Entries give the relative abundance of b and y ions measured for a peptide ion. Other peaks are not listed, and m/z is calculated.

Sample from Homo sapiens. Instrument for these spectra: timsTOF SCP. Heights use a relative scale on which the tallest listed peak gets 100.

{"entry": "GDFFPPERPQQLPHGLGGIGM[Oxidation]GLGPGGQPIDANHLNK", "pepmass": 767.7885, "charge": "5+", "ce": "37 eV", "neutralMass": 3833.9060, "mz": [320.124,374.240,511.275,511.299,625.342,680.852,696.379,709.363,794.416,896.444,1010.007,1021.543,1022.524,1153.063], "y": [100,48,47,28,45,59,35,76,36,71,56,33,28,46], "label": ["b3","y3","y9^2","y4","y5","y13^2","y6","y14^2","y16^2","y18^2","y21^2","y9","b19^2","b22^2"]}

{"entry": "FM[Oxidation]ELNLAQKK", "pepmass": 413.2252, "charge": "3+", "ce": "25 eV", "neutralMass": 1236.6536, "mz": [424.154,474.303,651.281,764.365,943.557], "y": [100,85,56,95,57], "label": ["b3","y4","b5","b6","y8"]}

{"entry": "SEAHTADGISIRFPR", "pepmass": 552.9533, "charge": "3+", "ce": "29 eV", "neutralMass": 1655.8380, "mz": [425.178,473.285,566.317,575.341,616.841,685.370,712.290,720.889,769.311,1131.627], "y": [74,66,55,39,100,64,47,67,50,36], "label": ["b4","y8^2","y10^2","y4","y11^2","y12^2","b7","y13^2","b8","y10"]}

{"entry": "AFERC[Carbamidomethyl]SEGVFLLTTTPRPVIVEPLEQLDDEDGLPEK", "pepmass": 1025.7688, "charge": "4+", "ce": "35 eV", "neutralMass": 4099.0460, "mz": [373.208,486.292,543.314,629.794,648.806,658.341,705.348,787.383,799.383,863.905,902.410,1017.437,1130.521,1138.099,1187.633,1252.154,1258.580,1387.622], "y": [82,67,51,45,55,60,64,39,100,35,58,41,22,31,5,39,48,23], "label": ["y3","y4","y5","y11^2","b11^2","y6","b12^2","y7","y14^2","y15^2","y8","y9","y10","b20^2","b21^2","b22^2","y11","y12"]}

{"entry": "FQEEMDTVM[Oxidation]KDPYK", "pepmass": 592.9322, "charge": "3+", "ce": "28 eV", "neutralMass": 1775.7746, "mz": [276.134,407.229,448.731,499.255,622.289,650.351,665.260,685.784,686.810,751.331,780.287,797.386,815.360,1127.438], "y": [59,59,75,81,81,69,48,88,94,78,53,42,100,33], "label": ["b2","y3","y7^2","y8^2","y10^2","y5","b5","b11^2","y11^2","y12^2","b6","y6","y13^2","b9"]}

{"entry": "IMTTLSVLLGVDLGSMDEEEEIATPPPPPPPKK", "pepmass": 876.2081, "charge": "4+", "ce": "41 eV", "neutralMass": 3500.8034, "mz": [429.266,469.313,477.792,560.311,566.366,647.343,663.419,746.412,749.419,760.472,813.940,857.524,859.496,878.462,935.975,954.577,972.580,1029.601,1073.522,1126.662,1130.064,1187.578,1322.165], "y": [100,57,93,49,52,53,50,42,76,54,51,56,46,49,58,46,36,51,79,49,74,66,53], "label": ["y8^2","y4","y9^2","b5","y5","b6","y6","b7","y14^2","y7","y15^2","y8","b8","y16^2","y17^2","y9","b9","b10","y20^2","y11","y21^2","y22^2","y25^2"]}